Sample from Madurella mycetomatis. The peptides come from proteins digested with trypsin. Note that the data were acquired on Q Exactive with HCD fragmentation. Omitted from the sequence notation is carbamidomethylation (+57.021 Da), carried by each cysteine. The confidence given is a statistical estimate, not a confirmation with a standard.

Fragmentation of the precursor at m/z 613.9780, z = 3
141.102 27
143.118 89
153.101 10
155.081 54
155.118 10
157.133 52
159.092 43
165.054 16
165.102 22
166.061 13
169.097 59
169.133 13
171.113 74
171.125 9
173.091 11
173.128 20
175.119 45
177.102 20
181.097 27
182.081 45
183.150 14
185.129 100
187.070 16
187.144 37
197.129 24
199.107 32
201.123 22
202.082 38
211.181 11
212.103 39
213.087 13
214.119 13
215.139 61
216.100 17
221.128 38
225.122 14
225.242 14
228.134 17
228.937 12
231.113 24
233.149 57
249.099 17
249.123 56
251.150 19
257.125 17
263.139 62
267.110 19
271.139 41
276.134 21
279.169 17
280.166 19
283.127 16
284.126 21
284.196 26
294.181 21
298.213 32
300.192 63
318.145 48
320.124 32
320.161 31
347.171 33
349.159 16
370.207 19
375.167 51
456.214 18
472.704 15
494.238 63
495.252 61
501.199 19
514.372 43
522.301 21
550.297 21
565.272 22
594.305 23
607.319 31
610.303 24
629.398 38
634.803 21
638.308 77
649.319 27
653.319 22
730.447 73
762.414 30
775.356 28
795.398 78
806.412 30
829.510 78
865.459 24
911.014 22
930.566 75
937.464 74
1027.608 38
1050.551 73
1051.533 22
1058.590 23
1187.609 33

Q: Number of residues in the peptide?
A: 17 residues in total.

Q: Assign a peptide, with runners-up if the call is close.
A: IAVEHGAQMIHPGYGFL (confidence 0.99)

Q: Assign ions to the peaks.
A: 157.133 = a2; 185.129 = b2; 279.169 = y2; 284.196 = b3; 522.301 = a5; 550.297 = b5; 594.305 = b11^2; 607.319 = b6; 653.319 = y6; 806.412 = b8; 937.464 = b9; 1050.551 = b10; 1187.609 = b11

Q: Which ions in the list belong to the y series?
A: y2 and y6.

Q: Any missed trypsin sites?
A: Missed cleavages: none.